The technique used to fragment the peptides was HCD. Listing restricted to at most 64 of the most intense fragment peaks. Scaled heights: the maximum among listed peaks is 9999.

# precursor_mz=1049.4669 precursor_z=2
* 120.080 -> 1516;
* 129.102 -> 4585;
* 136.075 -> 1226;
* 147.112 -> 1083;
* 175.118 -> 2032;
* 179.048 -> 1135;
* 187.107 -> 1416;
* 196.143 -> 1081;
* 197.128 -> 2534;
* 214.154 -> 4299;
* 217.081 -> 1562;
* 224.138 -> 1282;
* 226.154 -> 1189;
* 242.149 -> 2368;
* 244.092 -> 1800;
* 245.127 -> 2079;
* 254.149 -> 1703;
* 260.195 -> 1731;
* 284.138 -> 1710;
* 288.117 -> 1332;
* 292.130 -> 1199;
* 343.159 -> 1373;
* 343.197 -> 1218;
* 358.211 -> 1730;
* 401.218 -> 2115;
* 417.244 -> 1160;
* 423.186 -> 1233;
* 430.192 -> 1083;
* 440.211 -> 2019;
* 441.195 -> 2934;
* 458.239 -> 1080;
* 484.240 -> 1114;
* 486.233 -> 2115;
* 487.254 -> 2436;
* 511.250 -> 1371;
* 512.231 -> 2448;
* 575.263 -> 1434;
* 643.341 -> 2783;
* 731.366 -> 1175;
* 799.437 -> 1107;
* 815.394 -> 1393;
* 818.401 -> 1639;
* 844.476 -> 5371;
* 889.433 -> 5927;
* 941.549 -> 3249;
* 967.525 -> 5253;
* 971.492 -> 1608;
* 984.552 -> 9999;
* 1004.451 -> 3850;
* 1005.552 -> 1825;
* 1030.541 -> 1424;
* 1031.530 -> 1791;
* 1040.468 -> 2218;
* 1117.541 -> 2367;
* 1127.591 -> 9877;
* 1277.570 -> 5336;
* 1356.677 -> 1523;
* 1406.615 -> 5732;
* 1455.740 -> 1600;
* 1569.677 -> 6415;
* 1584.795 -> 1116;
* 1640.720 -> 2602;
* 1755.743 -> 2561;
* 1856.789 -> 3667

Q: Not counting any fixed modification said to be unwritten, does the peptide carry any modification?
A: Yes. Mods: carbamidomethylation on C8 and carbamidomethylation on C17.

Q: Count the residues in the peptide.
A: Length: 17 residues.

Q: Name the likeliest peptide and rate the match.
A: QLTDAYEC[Carbamidomethyl]LDASRPWLC[Carbamidomethyl]
Probability correct: 99%

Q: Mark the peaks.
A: y1 (179.048) | y2 (292.130) | y4 (575.263) | y5 (731.366) | y6 (818.401) | y7 (889.433) | y8 (1004.451) | y9 (1117.541) | y10 (1277.570) | y11 (1406.615) | y12 (1569.677) | y13 (1640.720) | y14 (1755.743) | y15 (1856.789) | b2 (242.149) | b3 (343.197) | b2-H2O (224.138) | b4-H2O (440.211) | b4-NH3 (441.195) | b5-H2O (511.250) | b5-NH3 (512.231) | a2 (214.154) | prec-H2O(2+) (1040.468) | int TD (217.081) | int PW (284.138) | int TDA (288.117) | Y immonium (136.075)

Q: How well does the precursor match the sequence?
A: Expected m/z 1049.4721; deviation -4.9 ppm.